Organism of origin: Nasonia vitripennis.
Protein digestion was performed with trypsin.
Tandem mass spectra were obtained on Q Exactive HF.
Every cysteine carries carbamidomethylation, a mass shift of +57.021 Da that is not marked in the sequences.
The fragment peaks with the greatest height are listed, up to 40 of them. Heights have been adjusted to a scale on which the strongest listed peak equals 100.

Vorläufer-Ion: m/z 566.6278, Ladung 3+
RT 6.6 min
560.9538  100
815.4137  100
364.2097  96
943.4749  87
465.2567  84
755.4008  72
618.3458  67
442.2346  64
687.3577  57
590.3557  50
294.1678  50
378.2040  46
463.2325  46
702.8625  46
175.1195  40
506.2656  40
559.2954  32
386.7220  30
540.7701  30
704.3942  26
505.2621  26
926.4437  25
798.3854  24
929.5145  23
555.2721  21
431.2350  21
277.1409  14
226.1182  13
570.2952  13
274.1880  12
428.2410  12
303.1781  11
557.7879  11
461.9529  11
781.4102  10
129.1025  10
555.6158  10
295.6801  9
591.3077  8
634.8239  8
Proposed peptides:
* HRPNIHQQQQQQR | 99%
Formula: C69H112N30O21
Calculated mass: 1696.8618 Da
Precursor mass error: -0.2 ppm
Bond coverage: 10 of 12
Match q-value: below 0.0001
Precursor neutral mass: 1696.862 Da
Order not shown by the fragments: H1-R2, P3-N4
Assignments:
y1: 175.1195
y2: 303.1781
y3: 431.2350
y4: 559.2954
y5: 687.3577
y6: 815.4137
y7: 943.4749
y8++: 540.7701
y11++: 702.8625
b2: 294.1678
b4: 505.2621
b5: 618.3458
b6: 755.4008
b6++: 378.2040
b7++: 442.2346
b8++: 506.2656
b9++: 570.2952
y6-NH3: 798.3854
y7-NH3: 926.4437
b2-NH3: 277.1409
a5: 590.3557
precursor-NH3+++: 560.9538